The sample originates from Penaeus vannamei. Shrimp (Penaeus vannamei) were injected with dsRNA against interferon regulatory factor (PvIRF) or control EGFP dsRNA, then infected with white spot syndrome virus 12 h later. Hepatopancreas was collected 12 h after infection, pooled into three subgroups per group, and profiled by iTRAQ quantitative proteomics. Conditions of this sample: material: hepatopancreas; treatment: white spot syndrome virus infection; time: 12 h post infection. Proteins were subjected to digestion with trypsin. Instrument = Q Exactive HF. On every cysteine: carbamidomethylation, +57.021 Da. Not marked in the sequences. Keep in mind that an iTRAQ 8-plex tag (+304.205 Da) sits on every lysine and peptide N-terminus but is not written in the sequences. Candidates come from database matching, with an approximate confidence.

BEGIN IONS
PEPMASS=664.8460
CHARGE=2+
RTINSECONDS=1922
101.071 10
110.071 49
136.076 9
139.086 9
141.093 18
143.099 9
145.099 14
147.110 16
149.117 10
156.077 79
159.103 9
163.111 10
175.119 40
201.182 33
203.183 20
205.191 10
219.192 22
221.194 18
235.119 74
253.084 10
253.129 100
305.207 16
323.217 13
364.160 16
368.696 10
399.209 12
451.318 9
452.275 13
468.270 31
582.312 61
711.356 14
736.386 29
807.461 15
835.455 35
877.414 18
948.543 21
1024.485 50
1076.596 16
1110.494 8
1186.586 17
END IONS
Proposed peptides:
1. FSYVESHR [high, 90%]
Modifications: only the fixed ones; Elemental formula: C53[13C]7H89N16[15N]O17; Theoretical neutral mass: 1327.6828 Da; Precursor mass error: -4.0 ppm; Bond coverage: 3 of 7; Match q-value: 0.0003
Fragment ions:
- 110.071: immonium H
- 175.119: y1+
- 877.414: y7+
- 452.275: b1+
- 399.209: y3+
- 136.076: immonium Y